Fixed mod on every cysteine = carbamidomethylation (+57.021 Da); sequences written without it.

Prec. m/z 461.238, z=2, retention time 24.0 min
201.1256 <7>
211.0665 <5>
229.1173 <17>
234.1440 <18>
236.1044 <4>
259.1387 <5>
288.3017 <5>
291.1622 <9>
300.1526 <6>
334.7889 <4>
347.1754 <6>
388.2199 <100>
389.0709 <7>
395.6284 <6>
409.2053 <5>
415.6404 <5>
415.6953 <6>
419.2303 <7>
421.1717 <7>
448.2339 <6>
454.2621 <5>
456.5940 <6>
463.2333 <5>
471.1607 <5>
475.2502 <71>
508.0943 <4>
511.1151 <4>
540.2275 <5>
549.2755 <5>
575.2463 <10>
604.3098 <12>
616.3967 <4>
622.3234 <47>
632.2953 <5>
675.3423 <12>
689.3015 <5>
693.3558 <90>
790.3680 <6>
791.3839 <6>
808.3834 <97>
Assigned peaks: [(234.1440, "y2"), (291.1622, "y3"), (388.2199, "y4"), (475.2502, "y5"), (622.3234, "y6"), (693.3558, "y7"), (347.1754, "y7²⁺"), (808.3834, "y8"), (229.1173, "b2"), (300.1526, "b3"), (604.3098, "y6-H2O"), (675.3423, "y7-H2O"), (790.3680, "y8-H2O"), (201.1256, "a2"), (421.1717, "internal DAFS")]
Call: LDAFSPGSK
ID confidence: almost certain
Modifications: none
Formula: C41H64N10O14
Monoisotopic mass: 920.4603 Da
Intensity explained: 79%
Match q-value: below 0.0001
Protein: Acetolactate synthase (CCNA_02185, A0A0H3CA17)
Residues: 308-316
Organism: Caulobacter vibrioides
Residues the ladder does not order: S8-K9

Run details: The sample comes from Caulobacter vibrioides NA1000. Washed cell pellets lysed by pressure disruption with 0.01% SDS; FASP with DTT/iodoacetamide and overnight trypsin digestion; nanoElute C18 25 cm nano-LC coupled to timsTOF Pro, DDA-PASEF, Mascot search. Sample conditions: strain: NA1000; material: whole cells. Proteolysis: trypsin. Instrument for these spectra: timsTOF Pro.